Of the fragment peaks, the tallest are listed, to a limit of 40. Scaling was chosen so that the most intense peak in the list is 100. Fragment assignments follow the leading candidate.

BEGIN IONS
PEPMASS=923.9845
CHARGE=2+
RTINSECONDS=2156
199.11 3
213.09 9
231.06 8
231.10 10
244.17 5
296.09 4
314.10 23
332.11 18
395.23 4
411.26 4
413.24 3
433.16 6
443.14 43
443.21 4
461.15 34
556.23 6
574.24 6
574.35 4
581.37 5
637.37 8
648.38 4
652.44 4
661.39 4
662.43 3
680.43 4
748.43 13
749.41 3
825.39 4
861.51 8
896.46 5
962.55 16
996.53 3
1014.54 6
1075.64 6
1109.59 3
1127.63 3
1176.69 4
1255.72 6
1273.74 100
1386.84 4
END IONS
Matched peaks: [(199.11, "int(PT)"), (213.09, "int(TE-H2O)"), (231.06, "b2"), (231.10, "int(TE)"), (314.10, "b3-H2O"), (332.11, "b3"), (413.24, "int(PTLT)"), (433.16, "a4"), (443.14, "b4-H2O"), (461.15, "b4"), (556.23, "b5-H2O"), (574.24, "b5"), (574.35, "y5"), (637.37, "y12++"), (661.39, "y6"), (748.43, "y7"), (861.51, "y8"), (962.55, "y9"), (1075.64, "y10"), (1176.69, "y11"), (1255.72, "y12-H2O"), (1273.74, "y12")]
Sequence: DDTEIPTLTISSTNVLK
Probability: 0.99
Mods: none | Chemical formula: C79H135N19O31 | Calculated monoisotopic mass: 1845.9571 Da | Matched intensity: 83% | Backbone bonds with an ion: 11 of 16 | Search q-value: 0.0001 | Neutral mass: 1845.954 Da | Residues whose order the peaks leave open: T13-K17

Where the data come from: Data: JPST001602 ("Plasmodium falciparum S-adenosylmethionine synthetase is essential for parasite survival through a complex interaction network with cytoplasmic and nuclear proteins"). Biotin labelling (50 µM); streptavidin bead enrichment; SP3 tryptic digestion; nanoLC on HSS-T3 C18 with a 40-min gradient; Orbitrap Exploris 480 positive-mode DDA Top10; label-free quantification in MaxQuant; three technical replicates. Experimental condition: organism: Plasmodium falciparum; strain: NF54; extract: streptavidin pull-down of biotinylated proteins; method: nanoLC-MS/MS Orbitrap Exploris 480 DDA positive mode. Protease: trypsin. Method used for fragmentation: HCD.